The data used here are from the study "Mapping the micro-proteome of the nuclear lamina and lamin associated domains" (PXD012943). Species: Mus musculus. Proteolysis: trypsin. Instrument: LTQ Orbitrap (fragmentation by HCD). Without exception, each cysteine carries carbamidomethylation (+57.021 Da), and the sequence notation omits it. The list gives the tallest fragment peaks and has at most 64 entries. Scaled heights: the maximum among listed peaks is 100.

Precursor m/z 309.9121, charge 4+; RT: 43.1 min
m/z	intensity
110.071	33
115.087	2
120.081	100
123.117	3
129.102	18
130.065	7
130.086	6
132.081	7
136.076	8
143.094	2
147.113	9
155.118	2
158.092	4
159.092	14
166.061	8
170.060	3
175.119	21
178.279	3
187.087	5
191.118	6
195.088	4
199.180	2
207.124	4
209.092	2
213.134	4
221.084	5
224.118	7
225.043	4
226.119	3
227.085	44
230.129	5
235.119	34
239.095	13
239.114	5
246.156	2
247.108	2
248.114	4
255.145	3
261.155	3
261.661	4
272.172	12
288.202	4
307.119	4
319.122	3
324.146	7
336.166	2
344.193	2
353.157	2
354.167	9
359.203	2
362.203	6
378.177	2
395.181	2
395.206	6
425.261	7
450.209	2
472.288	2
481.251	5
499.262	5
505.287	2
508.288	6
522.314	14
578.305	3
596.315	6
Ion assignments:
- y1+, 147.113
- y2+, 261.155
- y3+, 362.203
- y4+, 499.262
- y5+, 596.315
- y1-H2O+, 129.102
- y1-NH3+, 130.086
- y3-H2O+, 344.193
- y4-H2O+, 481.251
- y5-H2O+, 578.305
- int(PHT), 336.166
- int(HTN), 353.157
- int(AWH), 395.181
- int(PHTN), 450.209
- imm H, 110.071
- imm F, 120.081
- imm W, 159.092
Best match: VFAWHPHTNK 0.99
Molecular formula: C59H81N17O13 | Calculated monoisotopic mass: 1235.6200 Da | Backbone bonds with an ion: 5 of 9 | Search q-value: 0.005 | Organism: Mus musculus | Order taken from the database: V1-H5